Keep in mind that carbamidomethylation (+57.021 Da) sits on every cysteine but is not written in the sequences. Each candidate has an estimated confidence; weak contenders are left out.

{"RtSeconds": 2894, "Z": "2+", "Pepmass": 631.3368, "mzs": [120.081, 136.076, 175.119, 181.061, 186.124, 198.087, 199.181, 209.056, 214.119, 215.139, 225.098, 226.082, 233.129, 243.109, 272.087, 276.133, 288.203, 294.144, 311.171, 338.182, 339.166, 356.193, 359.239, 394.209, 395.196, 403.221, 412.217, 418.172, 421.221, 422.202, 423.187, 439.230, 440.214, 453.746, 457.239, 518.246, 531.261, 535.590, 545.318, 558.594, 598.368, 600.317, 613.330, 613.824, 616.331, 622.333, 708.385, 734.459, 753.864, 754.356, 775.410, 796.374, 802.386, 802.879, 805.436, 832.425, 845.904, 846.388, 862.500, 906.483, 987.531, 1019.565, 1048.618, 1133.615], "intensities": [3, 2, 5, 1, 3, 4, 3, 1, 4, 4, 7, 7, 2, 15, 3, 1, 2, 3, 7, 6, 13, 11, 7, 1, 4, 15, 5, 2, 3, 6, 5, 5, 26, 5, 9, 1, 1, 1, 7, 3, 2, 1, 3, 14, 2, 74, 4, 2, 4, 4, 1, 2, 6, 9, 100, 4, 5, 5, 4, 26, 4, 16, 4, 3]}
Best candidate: QNLTPYWALR - confident, 99%
Backbone bonds with an ion: 9 of 9 | Neutral mass: 1260.659 Da | Residues whose order the peaks leave open: none
Identified fragments:
| m/z | ion |
|---|---|
| 175.119 | y1 |
| 288.203 | y2 |
| 359.239 | y3 |
| 545.318 | y4 |
| 708.385 | y5 |
| 805.436 | y6 |
| 403.221 | y6 2+ |
| 906.483 | y7 |
| 453.746 | y7 2+ |
| 1019.565 | y8 |
| 1133.615 | y9 |
| 243.109 | b2 |
| 356.193 | b3 |
| 457.239 | b4 |
| 225.098 | b2-H2O |
| 226.082 | b2-NH3 |
| 338.182 | b3-H2O |
| 339.166 | b3-NH3 |
| 439.230 | b4-H2O |
| 440.214 | b4-NH3 |
| 622.333 | p-H2O 2+ |
| 215.139 | int LT |
| 136.076 | imm. Y |

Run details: The analysed material came from Homo sapiens. Spectra were acquired by HCD fragmentation.